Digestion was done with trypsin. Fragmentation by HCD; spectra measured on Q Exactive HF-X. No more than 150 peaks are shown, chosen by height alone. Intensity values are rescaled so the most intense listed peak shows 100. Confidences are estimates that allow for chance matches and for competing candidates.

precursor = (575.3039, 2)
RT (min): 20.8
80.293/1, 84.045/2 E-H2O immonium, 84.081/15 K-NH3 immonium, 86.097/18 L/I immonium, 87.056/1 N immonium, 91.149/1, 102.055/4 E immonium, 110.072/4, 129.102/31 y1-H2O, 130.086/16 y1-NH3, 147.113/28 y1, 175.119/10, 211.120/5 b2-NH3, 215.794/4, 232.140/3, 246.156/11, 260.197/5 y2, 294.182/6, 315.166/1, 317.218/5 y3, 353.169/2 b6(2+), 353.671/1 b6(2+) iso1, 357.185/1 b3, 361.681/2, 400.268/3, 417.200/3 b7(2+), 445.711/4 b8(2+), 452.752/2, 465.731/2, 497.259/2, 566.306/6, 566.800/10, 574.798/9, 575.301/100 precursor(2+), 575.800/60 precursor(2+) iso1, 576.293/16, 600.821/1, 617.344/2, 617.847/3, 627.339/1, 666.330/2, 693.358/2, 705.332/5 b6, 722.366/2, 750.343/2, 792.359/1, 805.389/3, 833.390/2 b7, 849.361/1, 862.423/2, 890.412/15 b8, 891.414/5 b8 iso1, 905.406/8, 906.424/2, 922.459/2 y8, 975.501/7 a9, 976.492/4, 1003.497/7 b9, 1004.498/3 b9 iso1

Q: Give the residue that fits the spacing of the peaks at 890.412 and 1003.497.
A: The step is 113.085; leucine or isoleucine (L/I) has residue mass 113.084 and matches it.

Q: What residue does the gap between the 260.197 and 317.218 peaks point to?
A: With a residue mass of 57.021, glycine (G) matches the gap of 57.021.

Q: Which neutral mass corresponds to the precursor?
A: 1148.593 Da = 2 × (m/z − 1.00728).

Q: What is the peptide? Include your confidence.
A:
1. AREAYNQGLK (confidence 0.99)